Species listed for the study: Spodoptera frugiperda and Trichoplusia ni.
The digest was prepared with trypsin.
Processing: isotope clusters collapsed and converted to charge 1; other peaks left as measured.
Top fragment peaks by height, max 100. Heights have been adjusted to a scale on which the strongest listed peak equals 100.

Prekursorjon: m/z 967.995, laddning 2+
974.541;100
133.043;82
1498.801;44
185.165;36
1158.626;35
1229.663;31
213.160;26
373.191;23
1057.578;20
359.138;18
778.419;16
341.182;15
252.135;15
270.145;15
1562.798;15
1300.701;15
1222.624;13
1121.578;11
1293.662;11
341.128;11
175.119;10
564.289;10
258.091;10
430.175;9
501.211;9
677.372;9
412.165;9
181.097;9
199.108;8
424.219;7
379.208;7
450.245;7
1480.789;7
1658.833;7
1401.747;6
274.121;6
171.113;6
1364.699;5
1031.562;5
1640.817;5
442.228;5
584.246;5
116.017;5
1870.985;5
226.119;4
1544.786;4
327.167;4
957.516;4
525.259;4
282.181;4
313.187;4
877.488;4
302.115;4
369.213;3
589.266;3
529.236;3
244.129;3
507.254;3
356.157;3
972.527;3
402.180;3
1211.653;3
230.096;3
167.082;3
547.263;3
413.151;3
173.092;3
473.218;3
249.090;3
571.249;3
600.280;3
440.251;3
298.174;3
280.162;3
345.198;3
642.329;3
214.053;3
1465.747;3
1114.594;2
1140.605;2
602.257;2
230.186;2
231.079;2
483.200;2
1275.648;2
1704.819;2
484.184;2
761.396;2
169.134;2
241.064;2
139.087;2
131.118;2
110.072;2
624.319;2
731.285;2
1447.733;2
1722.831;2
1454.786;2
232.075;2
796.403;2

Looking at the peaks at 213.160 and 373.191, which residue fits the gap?
The interval measures 160.031 and matches cysteine (C) with carbamidomethylation, residue mass 160.031.

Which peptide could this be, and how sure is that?
VIC(+57.02)PTAATM(+15.99)PVTLNAGFR [99%]

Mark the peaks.
y1 = 175.12, y3 = 379.21, y4 = 450.25, y5 = 564.29, y6 = 677.37, y7 = 778.42, y8 = 877.49, y9 = 974.54, y10 = 1121.58, y11 = 1222.62, y12 = 1293.66, y13 = 1364.70, y14 = 1465.75, y15 = 1562.80, y16 = 1722.83, b2 = 213.16, b3 = 373.19, b6 = 642.33, y5-17 = 547.26, y7-17 = 761.40, y9-17 = 957.52, y10-64 = 1057.58, y11-64 = 1158.63, y12-64 = 1229.66, y12-18 = 1275.65, y13-64 = 1300.70, y14-64 = 1401.75, y14-18 = 1447.73, y15-64 = 1498.80, y15-18 = 1544.79, y16-64 = 1658.83, y16-18 = 1704.82, b6-18 = 624.32, b8-18 = 796.40, a2 = 185.17, a3 = 345.20, int. TAA-18 = 226.12, int. TAA = 244.13, int. PTA-18 = 252.14, int. PTA = 270.15, int. PVT = 298.17, int. C(+57.02)PT-18 = 341.13, int. PTAA = 341.18, int. C(+57.02)PT = 359.14, int. C(+57.02)PTA = 430.18, int. PTAAT = 442.23, int. PTAATM(+15.99) = 589.27, C(cam) immonium = 133.04

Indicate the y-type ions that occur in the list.
y1, y3, y4, y5, y6, y7, y8, y9, y10, y11, y12, y13, y14, y15 and y16.

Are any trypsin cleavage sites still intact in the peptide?
No, none.

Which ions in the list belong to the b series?
b2, b3 and b6.